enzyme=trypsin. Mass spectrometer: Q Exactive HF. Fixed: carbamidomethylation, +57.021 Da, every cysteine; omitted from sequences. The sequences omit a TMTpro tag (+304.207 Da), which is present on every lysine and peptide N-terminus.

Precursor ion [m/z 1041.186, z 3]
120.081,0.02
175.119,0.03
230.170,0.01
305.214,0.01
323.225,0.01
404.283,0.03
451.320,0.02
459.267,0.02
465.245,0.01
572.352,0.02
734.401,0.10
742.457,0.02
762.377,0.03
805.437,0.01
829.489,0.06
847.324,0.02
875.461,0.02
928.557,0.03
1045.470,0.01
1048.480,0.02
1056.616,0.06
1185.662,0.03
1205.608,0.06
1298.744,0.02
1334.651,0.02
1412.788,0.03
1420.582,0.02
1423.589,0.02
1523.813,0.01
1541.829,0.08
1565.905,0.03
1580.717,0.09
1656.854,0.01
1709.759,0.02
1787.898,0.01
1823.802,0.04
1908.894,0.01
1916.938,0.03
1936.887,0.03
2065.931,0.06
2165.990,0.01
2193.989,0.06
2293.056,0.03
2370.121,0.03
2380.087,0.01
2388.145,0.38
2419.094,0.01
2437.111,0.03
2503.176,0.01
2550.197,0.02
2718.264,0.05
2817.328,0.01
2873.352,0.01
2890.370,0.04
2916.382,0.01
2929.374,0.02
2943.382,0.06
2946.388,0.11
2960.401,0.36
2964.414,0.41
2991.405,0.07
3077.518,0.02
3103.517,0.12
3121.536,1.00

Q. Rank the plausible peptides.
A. VTNDAREN(+0.98)EMDENLEQVSGIIGNLR (0.98)

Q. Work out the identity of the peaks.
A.
175.119	y1
305.214	whole tag
404.283	b1
459.267	y4
572.352	y5
734.401	b4
742.457	y7
805.437	b5
829.489	y8
928.557	y9
1056.616	y10
1185.662	y11
1205.608	b8
1298.744	y12
1334.651	b9
1412.788	y13
1523.813	y14-H2O
1541.829	y14
1580.717	b11
1656.854	y15
1709.759	b12
1787.898	y16
1823.802	b13
1908.894	a14
1916.938	y17
1936.887	b14
2065.931	b15
2165.990	a16
2193.989	b16
2293.056	b17
2370.121	y21-H2O
2380.087	b18
2388.145	y21
2419.094	b19-H2O
2437.111	b19
2503.176	y22
2550.197	b20
2718.264	y24
2817.328	b23-NH3
3121.536	prec

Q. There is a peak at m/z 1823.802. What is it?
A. At m/z 1823.802: b13, corresponding to the first 13 residues (VTNDARENEMDEN), charge 1+.

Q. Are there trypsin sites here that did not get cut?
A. The enzyme failed to cut after R6, giving a count of 1.

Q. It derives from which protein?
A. Synaptosomal-associated protein 25 (Snap25, P60881), residues 137 to 161.

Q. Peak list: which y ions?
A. y1, y4, y5, y7, y8, y9, y10, y11, y12, y13, y14, y15, y16, y17, y21, y22 and y24.